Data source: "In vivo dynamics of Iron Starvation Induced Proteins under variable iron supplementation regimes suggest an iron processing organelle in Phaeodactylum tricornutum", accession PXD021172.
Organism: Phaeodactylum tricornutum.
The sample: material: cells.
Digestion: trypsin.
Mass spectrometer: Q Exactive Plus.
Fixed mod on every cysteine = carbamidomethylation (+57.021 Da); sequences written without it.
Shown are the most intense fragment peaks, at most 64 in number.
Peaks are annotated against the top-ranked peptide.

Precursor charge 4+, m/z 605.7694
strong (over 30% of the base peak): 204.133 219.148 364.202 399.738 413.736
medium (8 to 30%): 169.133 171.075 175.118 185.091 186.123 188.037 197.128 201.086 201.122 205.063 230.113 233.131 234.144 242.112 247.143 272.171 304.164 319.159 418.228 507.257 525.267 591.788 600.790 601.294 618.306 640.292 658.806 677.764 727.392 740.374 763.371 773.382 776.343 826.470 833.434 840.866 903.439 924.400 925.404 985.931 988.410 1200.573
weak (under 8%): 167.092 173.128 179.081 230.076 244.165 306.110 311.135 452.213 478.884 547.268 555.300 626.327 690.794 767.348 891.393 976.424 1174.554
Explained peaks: no assignments
Assignment: none found